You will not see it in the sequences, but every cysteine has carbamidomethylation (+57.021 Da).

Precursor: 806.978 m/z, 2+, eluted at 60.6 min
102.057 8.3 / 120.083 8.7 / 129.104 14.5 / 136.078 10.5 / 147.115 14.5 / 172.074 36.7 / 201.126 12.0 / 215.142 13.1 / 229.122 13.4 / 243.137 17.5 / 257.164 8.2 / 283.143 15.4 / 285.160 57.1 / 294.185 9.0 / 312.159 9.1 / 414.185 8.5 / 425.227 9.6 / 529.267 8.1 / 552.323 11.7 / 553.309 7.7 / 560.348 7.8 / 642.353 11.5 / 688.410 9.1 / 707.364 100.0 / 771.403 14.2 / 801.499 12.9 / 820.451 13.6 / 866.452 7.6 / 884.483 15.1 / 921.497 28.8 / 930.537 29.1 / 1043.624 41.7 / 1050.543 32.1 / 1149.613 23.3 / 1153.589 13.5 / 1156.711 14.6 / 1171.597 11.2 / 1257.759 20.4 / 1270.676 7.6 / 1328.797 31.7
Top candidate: NGIATLIELQNSVIK
Assignment confidence: 99%
Other possibilities: none close
Intensity explained: 48%; Bond coverage: 10 of 14; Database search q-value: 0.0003; Protein match: Multifunctional fusion protein (rph, A0AAW9JSX9); Position in protein: 224-238; Observed mass: 1611.941 Da
Assignments: b3 = 285.160, y9 = 1043.624, b2 = 172.074, y12 = 1328.797, y8 = 930.537, y11 = 1257.759, internal IE = 243.137, y10 = 1156.711, y1 = 147.115, y1-H2O = 129.104, internal TL = 215.142, y7 = 801.499, b6-H2O = 552.323, y6 = 688.410, E immonium = 102.057, a3 = 257.164, y5 = 560.348, b6-NH3 = 553.309
Likely co-fragmented peptide: AKDDVIEIEGTVVETLPNAMFK, charge 3, m/z 807.10; its peaks: y2 = 294.185, y3 = 425.227, b5 = 529.267, b6 = 642.353, y6 = 707.364, b7 = 771.403, y7 = 820.451, b8 = 884.483, y8 = 921.497, y9 = 1050.543, y10 = 1149.613, b11 = 1171.597, b12 = 1270.676

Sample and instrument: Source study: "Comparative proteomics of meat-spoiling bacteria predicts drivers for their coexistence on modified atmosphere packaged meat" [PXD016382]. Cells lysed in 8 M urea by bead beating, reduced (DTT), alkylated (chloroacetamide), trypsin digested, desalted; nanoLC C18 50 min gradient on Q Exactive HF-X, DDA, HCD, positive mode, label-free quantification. Experimental condition: material: bacterial cells; medium: meat simulation medium; time: exponential growth phase. Proteolysis was carried out with trypsin. The peptide ions were fragmented by HCD; the mass spectrometer was Q Exactive HF-X.